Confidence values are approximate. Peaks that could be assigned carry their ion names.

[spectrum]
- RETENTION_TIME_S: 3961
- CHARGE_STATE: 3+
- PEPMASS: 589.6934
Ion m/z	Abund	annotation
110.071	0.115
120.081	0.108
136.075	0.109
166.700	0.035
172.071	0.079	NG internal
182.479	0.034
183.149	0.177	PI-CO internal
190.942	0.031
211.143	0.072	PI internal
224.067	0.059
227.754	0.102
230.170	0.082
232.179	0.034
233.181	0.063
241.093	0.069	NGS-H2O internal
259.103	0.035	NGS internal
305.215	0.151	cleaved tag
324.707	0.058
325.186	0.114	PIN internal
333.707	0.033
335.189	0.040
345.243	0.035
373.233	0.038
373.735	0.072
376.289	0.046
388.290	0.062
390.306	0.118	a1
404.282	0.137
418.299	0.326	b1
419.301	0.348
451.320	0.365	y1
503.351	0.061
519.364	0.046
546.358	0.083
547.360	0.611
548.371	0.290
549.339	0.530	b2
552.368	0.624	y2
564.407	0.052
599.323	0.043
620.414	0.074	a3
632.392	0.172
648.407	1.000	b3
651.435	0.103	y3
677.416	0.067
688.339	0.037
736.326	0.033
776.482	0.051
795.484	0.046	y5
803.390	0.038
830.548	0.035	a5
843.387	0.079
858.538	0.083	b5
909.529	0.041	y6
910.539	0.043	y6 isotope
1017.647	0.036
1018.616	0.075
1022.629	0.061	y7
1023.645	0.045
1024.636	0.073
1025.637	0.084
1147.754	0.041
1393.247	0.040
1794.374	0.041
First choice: (+304.21)-IMVPINGSVTK(+304.21) - high
Chemical formula: C67[13C]14H141N15[15N]4O21S | Precursor error: -2.1 ppm | Bond coverage: 9 of 10 | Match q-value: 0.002 | Protein: 3'-5' exoribonuclease HELZ2 (HELZ2, Q9BYK8) | Location: 1462-1472 | Protein's organism: Homo sapiens | Order not shown by the fragments: G7-S8

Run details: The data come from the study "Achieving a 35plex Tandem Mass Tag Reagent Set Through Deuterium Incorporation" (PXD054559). The material is from Homo sapiens. Sample conditions: material: cells. Digested with trypsin. Frag. method: HCD.